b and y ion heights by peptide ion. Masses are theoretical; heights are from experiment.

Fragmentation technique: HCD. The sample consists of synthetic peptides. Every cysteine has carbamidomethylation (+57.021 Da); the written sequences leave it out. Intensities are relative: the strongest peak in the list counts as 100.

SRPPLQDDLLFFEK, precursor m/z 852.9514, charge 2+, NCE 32
147.113/48% [y1]; 244.140/37% [b2]; 276.155/45% [y2]; 423.224/72% [y3]; 455.225/13% [b8^2]; 511.767/46% [b9^2]; 551.330/3% [b5]; 568.309/41% [b10^2]
570.292/49% [y4]; 641.843/20% [b11^2]; 679.389/7% [b6]; 682.858/1% [y11^2]; 683.376/12% [y5]; 715.377/6% [b12^2]; 731.385/26% [y12^2]; 779.899/3% [b13^2]
794.416/25% [b7]; 796.460/17% [y6]; 909.442/73% [b8]; 911.487/10% [y7]; 1022.527/55% [b9]; 1026.514/2% [y8]; 1135.611/100% [b10]; 1154.573/2% [y9]
1267.657/1% [y10]; 1282.679/79% [b11]; 1364.710/4% [y11]; 1429.747/27% [b12]; 1461.762/25% [y12]; 1558.790/26% [b13]

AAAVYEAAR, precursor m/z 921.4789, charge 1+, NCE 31
175.119/99% [y1]; 214.119/51% [b3]; 246.156/16% [y2]; 313.187/60% [b4]; 317.193/100% [y3]; 476.250/37% [b5]; 605.293/53% [b6]; 676.330/30% [b7]
747.367/14% [b8]

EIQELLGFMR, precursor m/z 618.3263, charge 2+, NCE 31
175.119/9% [y1]; 243.134/10% [b2]; 306.159/9% [y2]; 371.193/17% [b3]; 453.228/10% [y3]; 500.235/11% [b4]; 510.249/100% [y4]; 613.319/5% [b5]
623.333/81% [y5]; 736.417/55% [y6]; 865.460/72% [y7]; 993.519/53% [y8]

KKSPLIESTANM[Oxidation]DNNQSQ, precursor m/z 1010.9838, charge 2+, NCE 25
147.076/7% [y1]; 234.108/15% [y2]; 257.197/22% [b2]; 344.229/29% [b3]; 362.167/11% [y3]; 476.210/11% [y4]; 554.366/18% [b5]; 590.253/34% [y5]
667.450/44% [b6]; 705.280/10% [y6]; 796.493/39% [b7]; 830.404/26% [b15^2]; 852.315/7% [y7]; 883.525/11% [b8]; 894.433/86% [b16^2]; 937.949/100% [b17^2]
946.936/24% [y17^2]; 966.358/14% [y8]; 984.572/12% [b9]; 1037.395/10% [y9]; 1055.609/21% [b10]; 1138.443/7% [y10]; 1169.652/12% [b11]; 1225.475/8% [y11]
1316.688/8% [b12]; 1431.715/11% [b13]

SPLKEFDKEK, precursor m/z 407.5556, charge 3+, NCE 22
147.113/7% [y1]; 185.092/17% [b2]; 202.629/6% [y3^2]; 276.155/4% [y2]; 298.176/4% [b3]; 333.676/13% [y5^2]; 404.250/9% [y3]; 409.208/4% [b7^2]
462.245/20% [y7^2]; 473.256/2% [b8^2]; 518.787/100% [y8^2]; 537.777/11% [b9^2]; 555.314/6% [b5]; 567.314/70% [y9^2]; 666.346/6% [y5]; 795.388/9% [y6]
817.409/2% [b7]; 923.483/4% [y7]

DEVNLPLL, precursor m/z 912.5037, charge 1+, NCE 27
245.077/14% [b2]; 245.186/3% [y2]; 342.239/100% [y3]; 344.145/20% [b3]; 455.323/16% [y4]; 458.188/62% [b4]; 569.366/3% [y5]; 571.272/92% [b5]
668.325/8% [b6]; 668.434/1% [y6]; 781.409/6% [b7]

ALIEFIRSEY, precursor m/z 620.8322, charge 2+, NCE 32
182.081/9% [y1]; 185.128/39% [b2]; 298.213/11% [b3]; 407.708/1% [y6^2]; 427.255/5% [b4]; 554.257/18% [y4]; 574.324/2% [b5]; 667.341/28% [y5]
814.409/78% [y6]; 843.509/4% [b7]; 930.541/2% [b8]; 943.452/100% [y7]; 1056.536/49% [y8]; 1059.583/6% [b9]

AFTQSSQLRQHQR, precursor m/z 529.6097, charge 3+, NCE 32
175.119/4% [y1]; 219.113/12% [b2]; 303.178/1% [y2]; 320.160/2% [b3]; 419.244/1% [y6^2]; 483.273/1% [y7^2]; 526.789/9% [y8^2]; 568.295/1% [y4]
570.305/43% [y9^2]; 634.334/37% [y10^2]; 684.858/100% [y11^2]; 758.392/6% [y12^2]

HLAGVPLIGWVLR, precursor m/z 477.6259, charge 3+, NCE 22
175.119/2% [y1]; 251.150/3% [b2]; 287.179/5% [y4^2]; 288.169/49% [b6^2]; 288.203/5% [y2]; 315.690/4% [y5^2]; 344.711/12% [b7^2]; 372.232/16% [y6^2]
379.209/2% [b4]; 387.271/14% [y3]; 401.253/10% [b8^2]; 429.763/7% [b9^2]; 477.300/31% [y8^2]; 478.277/73% [b5]; 522.803/2% [b10^2]; 572.337/1% [b11^2]
573.351/24% [y4]; 575.330/2% [b6]; 630.372/100% [y5]; 688.414/84% [b7]; 743.456/31% [y6]; 801.498/5% [b8]; 856.540/4% [y7]; 858.520/6% [b9]

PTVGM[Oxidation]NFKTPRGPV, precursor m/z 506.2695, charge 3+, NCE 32
118.086/17% [y1]; 199.108/36% [b2]; 215.139/12% [y2]; 263.161/3% [y5^2]; 272.160/7% [y3]; 298.176/2% [b3]; 313.685/3% [y6^2]; 355.198/4% [b4]
377.732/4% [y7^2]; 428.262/4% [y4]; 451.266/2% [y8^2]; 502.233/4% [b5]; 508.288/9% [y9^2]; 525.314/69% [y5]; 581.805/8% [y10^2]; 610.316/67% [y11^2]
616.276/8% [b6]; 626.362/73% [y6]; 651.835/5% [b12^2]; 659.850/75% [y12^2]; 710.374/100% [y13^2]; 754.457/42% [y7]; 763.344/3% [b7]; 901.525/10% [y8]
1015.568/9% [y9]; 1219.625/3% [y11]